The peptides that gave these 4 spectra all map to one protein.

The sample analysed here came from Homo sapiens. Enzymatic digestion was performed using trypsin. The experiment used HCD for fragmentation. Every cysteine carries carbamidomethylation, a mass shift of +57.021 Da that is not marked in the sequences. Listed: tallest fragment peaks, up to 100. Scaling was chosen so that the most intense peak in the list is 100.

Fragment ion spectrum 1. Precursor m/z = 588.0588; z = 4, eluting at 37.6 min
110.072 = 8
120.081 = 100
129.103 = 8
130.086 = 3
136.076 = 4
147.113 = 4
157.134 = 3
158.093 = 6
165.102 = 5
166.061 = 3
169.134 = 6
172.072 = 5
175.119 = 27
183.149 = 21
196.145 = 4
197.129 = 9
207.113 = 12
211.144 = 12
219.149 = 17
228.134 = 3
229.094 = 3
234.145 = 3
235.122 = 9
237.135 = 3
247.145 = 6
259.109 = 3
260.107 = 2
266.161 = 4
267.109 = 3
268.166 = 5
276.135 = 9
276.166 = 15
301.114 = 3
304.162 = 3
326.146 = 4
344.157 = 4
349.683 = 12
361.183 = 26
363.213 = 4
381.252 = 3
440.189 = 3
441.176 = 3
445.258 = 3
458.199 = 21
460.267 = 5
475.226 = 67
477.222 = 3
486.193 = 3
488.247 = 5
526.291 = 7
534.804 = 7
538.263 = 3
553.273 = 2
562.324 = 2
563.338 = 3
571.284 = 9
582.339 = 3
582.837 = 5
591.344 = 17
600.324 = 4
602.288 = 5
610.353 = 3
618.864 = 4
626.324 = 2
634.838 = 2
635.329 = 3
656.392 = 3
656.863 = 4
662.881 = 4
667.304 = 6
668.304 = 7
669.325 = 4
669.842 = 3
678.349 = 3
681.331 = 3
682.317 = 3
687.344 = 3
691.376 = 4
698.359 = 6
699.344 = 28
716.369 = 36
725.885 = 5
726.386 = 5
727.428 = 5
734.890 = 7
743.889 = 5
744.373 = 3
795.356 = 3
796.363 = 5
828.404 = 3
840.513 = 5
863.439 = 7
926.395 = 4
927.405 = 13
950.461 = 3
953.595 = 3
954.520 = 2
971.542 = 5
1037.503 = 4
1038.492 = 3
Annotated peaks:
175.119 → y1+
304.162 → y2+
361.183 → y3+
475.226 → y4+
716.369 → y6+
863.439 → y7+
1037.503 → y9+
211.144 → b2+
445.258 → b4+
840.513 → b8+
953.595 → b9+
591.344 → b12++
656.863 → b13++
743.889 → b15++
158.093 → y1-NH3+
344.157 → y3-NH3+
458.199 → y4-NH3+
571.284 → y5-NH3+
698.359 → y6-H2O+
699.344 → y6-NH3+
349.683 → y6-H2O++
582.339 → b12-H2O++
582.837 → b12-NH3++
691.376 → b14-H2O++
734.890 → b15-H2O++
183.149 → a2+
169.134 → internal PV-CO
172.072 → internal GN
197.129 → internal PV
228.134 → internal LN
229.094 → internal GNG
235.122 → internal PH
266.161 → internal HK
268.166 → internal PVA
276.135 → internal FQ
301.114 → internal NGE
363.213 → internal PHK
381.252 → internal PVAL
460.267 → internal PPHK
656.392 → internal PPHKPV
110.072 → imm. H
120.081 → imm. F
Candidate: LPPHKPVALGNGMSSFQLNGER 0.99

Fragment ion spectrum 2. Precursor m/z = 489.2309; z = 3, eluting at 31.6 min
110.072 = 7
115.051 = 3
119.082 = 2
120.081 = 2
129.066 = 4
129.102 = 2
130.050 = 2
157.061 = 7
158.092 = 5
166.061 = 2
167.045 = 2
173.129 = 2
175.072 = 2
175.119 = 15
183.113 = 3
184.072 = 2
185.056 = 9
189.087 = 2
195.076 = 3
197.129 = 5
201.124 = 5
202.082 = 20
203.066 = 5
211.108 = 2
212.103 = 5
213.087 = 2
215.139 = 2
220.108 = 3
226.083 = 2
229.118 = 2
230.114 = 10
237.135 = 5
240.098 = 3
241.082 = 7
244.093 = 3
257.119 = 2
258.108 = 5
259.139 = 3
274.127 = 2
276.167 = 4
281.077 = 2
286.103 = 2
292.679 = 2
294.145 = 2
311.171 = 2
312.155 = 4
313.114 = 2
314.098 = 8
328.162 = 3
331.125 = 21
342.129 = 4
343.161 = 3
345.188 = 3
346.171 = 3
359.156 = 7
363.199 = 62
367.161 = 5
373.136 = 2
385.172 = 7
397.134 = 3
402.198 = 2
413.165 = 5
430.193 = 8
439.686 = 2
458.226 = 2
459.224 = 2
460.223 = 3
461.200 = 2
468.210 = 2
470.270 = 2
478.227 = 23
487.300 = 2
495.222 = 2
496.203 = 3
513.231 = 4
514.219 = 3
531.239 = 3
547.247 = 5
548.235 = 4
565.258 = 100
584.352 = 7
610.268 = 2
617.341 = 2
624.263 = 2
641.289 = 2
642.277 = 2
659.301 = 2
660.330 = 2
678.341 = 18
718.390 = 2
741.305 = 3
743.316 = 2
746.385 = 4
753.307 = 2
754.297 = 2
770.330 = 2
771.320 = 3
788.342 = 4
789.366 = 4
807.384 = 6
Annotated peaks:
175.119 → y1+
276.167 → y2+
363.199 → y3+
478.227 → y4+
565.258 → y5+
678.341 → y6+
807.384 → y7+
460.223 → y12+++
202.082 → b2+
331.125 → b3+
430.193 → b4+
531.239 → b5+
659.301 → b6+
788.342 → b7+
158.092 → y1-NH3+
259.139 → y2-NH3+
345.188 → y3-H2O+
346.171 → y3-NH3+
461.200 → y4-NH3+
547.247 → y5-H2O+
548.235 → y5-NH3+
274.127 → y5-H2O++
660.330 → y6-H2O+
459.224 → y8-H2O++
184.072 → b2-H2O+
185.056 → b2-NH3+
313.114 → b3-H2O+
314.098 → b3-NH3+
413.165 → b4-NH3+
513.231 → b5-H2O+
514.219 → b5-NH3+
641.289 → b6-H2O+
642.277 → b6-NH3+
770.330 → b7-H2O+
771.320 → b7-NH3+
402.198 → a4+
173.129 → internal VT-CO
175.072 → internal SD-CO
183.113 → internal VT-H2O
189.087 → internal ST
201.124 → internal VT
203.066 → internal SD
211.108 → internal EV-H2O
212.103 → internal TQ-H2O
226.083 → internal NE-H2O
229.118 → internal EV
230.114 → internal TQ
240.098 → internal QE-H2O
244.093 → internal NE
258.108 → internal QE
343.161 → internal NEV
359.156 → internal TQE
458.226 → internal EVTQ
Candidate: SNEVTQEISDSTR 0.99

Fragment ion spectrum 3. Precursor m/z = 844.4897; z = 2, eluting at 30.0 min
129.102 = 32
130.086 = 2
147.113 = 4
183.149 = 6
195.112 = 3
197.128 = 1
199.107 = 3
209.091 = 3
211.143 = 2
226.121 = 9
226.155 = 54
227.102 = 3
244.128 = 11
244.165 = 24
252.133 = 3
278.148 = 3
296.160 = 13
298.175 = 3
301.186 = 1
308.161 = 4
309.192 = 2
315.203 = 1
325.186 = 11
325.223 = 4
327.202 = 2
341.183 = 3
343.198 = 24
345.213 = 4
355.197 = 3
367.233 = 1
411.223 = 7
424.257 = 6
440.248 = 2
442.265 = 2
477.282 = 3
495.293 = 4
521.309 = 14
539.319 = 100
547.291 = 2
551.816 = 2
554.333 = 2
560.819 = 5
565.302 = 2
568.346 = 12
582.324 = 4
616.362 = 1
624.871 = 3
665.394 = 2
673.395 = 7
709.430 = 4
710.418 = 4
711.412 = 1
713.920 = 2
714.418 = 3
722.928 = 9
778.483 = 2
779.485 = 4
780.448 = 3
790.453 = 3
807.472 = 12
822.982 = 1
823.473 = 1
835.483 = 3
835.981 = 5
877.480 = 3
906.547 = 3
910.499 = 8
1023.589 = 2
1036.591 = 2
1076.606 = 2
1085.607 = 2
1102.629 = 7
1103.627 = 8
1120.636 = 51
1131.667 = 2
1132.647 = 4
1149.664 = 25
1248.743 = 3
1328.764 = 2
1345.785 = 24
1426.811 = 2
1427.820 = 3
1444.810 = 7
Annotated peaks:
147.113 → y1+
244.165 → y2+
345.213 → y3+
442.265 → y4+
539.319 → y5+
709.430 → y7+
823.473 → y8+
910.499 → y9+
1023.589 → y10+
1120.636 → y11+
560.819 → y11++
1248.743 → y12+
624.871 → y12++
1345.785 → y13+
673.395 → y13++
722.928 → y14++
780.448 → y15++
244.128 → b2+
343.198 → b3+
440.248 → b4+
568.346 → b5+
665.394 → b6+
778.483 → b7+
1036.591 → b10+
1149.664 → b11+
1444.810 → b14+
129.102 → y1-H2O+
130.086 → y1-NH3+
226.155 → y2-H2O+
327.202 → y3-H2O+
424.257 → y4-H2O+
521.309 → y5-H2O+
1102.629 → y11-H2O+
551.816 → y11-H2O++
616.362 → y12-NH3++
1328.764 → y13-NH3+
1427.820 → y14-NH3+
714.418 → y14-NH3++
226.121 → b2-H2O+
227.102 → b2-NH3+
325.186 → b3-H2O+
1131.667 → b11-H2O+
1132.647 → b11-NH3+
1426.811 → b14-H2O+
315.203 → a3+
835.483 → prec-H2O++
835.981 → prec-NH3++
183.149 → internal PI-CO
195.112 → internal PP
197.128 → internal VP
199.107 → internal PT
211.143 → internal PI
278.148 → internal PPT-H2O
296.160 → internal PPT
298.175 → internal PIS
325.223 → internal VPK
582.324 → internal PISNGL
1103.627 → y11-H2O+ 13C
Candidate: KDVPKPISNGLPPTPK 0.99

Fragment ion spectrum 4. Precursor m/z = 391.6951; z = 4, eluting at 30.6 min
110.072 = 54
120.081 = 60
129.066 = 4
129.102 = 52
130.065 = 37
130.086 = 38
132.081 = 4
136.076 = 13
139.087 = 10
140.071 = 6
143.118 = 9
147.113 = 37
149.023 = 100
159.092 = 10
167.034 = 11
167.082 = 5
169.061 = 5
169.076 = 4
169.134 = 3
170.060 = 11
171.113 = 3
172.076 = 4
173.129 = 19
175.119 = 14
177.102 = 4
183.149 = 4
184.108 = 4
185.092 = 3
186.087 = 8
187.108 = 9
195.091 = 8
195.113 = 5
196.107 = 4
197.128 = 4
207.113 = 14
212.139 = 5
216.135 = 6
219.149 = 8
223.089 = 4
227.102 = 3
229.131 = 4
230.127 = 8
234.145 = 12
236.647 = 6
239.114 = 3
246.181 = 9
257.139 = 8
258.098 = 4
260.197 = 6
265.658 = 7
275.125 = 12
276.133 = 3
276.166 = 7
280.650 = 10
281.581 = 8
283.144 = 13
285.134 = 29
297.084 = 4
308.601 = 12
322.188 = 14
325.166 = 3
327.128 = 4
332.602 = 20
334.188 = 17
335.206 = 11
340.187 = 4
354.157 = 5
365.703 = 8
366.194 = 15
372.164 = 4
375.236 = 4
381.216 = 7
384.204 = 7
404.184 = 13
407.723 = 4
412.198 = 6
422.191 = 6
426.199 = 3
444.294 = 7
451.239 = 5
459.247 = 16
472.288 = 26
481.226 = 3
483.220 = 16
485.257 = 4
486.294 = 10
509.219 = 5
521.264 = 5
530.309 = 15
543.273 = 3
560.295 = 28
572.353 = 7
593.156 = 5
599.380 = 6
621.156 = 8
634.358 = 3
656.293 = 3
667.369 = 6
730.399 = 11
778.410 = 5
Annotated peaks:
147.113 → y1+
246.181 → y2+
197.128 → y3++
530.309 → y4+
265.658 → y4++
667.369 → y5+
334.188 → y5++
407.723 → y6++
451.239 → y7++
275.125 → b4++
129.102 → y1-H2O+
130.086 → y1-NH3+
212.139 → b2-CH4SO+
509.219 → b8-NH3++
354.157 → internal SFH-H2O
372.164 → internal SFH
384.204 → internal HFV
422.191 → internal FHH
521.264 → internal HHFV
110.072 → imm. H
120.081 → imm. F
159.092 → imm. W
Candidate: M(+15.99)KWSNSFHHFVK 0.98

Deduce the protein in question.
Mitogen-activated protein kinase kinase kinase kinase 3 (MAP4K3, Q8IVH8).

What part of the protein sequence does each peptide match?
MKWSNSFHHFVK (240-251), LPPHKPVALGNGMSSFQLNGER (483-504), KDVPKPISNGLPPTPK (526-541), SNEVTQEISDSTR (845-857).

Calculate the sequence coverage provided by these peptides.
A total of 63 of 894 residues (7%).